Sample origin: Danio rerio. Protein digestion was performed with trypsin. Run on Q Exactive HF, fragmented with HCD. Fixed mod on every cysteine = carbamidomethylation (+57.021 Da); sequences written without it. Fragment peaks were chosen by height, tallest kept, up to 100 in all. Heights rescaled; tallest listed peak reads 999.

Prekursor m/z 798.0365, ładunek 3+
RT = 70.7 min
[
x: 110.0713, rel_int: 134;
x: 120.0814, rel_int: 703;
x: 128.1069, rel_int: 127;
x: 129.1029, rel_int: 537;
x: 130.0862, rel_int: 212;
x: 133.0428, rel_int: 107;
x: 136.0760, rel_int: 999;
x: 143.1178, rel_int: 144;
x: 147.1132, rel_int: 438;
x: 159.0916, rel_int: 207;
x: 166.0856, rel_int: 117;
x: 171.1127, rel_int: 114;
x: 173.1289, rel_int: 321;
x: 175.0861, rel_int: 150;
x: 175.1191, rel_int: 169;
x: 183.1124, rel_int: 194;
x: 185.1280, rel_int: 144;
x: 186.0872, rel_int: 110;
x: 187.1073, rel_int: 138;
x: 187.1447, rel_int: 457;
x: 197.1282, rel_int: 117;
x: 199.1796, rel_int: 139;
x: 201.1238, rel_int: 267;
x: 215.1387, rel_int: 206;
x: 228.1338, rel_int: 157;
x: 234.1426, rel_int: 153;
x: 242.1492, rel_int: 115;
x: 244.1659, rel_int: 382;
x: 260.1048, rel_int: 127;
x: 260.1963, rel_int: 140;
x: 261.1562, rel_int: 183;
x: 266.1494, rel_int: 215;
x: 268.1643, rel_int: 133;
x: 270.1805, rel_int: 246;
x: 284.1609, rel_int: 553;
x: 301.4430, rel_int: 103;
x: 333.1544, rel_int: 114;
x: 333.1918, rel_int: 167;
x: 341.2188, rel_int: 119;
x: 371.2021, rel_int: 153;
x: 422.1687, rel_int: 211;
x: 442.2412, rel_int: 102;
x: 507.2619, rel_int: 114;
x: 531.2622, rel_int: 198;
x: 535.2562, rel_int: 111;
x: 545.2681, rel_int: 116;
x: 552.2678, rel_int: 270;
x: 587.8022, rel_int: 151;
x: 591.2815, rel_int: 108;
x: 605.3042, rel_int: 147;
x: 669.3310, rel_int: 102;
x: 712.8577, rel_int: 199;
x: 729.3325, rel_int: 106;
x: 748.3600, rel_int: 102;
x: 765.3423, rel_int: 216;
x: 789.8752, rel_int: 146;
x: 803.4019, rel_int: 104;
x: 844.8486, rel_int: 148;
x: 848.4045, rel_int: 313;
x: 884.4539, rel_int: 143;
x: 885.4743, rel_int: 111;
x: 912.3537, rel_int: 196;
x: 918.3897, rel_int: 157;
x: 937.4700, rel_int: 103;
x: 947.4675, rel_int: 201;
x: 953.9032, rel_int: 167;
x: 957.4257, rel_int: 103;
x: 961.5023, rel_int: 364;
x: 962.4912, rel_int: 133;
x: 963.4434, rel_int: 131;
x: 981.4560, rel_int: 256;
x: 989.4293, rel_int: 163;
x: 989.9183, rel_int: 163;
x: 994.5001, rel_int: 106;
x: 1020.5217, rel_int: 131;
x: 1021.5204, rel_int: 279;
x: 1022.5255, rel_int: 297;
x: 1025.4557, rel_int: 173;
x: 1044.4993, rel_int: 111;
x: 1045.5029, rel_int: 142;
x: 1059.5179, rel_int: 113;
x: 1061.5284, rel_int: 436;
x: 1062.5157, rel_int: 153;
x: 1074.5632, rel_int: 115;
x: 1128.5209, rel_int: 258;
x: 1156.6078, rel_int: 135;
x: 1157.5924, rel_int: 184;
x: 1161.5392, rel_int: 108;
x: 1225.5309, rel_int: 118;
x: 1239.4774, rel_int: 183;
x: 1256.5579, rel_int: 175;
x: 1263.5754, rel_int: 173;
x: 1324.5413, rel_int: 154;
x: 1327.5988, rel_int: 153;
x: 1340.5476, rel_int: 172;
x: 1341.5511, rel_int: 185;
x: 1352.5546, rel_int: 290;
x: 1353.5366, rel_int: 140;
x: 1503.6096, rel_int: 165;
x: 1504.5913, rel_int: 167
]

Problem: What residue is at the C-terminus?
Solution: That is lysine (K).

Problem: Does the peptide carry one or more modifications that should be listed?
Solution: Yes. Mods: oxidation on M15.

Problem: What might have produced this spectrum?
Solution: VTTIAAFGQYDAELM[Oxidation]CYAHSK
Certainty: 0.99
Other contenders: none found

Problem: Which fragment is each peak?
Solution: 110.0713 -> H immonium | 120.0814 -> F immonium | 129.1029 -> y1-H2O+ | 130.0862 -> y1-NH3+ | 133.0428 -> C(cam) immonium | 136.0760 -> Y immonium | 147.1132 -> y1+ | 173.1289 -> a2+ | 183.1124 -> b2-H2O+ | 201.1238 -> b2+ | 234.1426 -> y2+ | 284.1609 -> b3-H2O+ | 333.1544 -> internal FGQ | 371.2021 -> y3+ | 442.2412 -> y4+ | 605.3042 -> y5+ | 765.3423 -> y6+ | 844.8486 -> y14++ | 912.3537 -> y7+ | 918.3897 -> y15++ | 953.9032 -> y16++ | 957.4257 -> y17-CH4SO++ | 989.4293 -> y17++ | 1025.4557 -> y8+ | 1161.5392 -> y10-CH4SO+ | 1225.5309 -> y10+ | 1340.5476 -> y11+ | 1341.5511 -> y11+ M+1 | 1503.6096 -> y12+

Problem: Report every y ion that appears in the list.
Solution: y1, y2, y3, y4, y5, y6, y7, y8, y10, y11, y12, y14, y15, y16 and y17.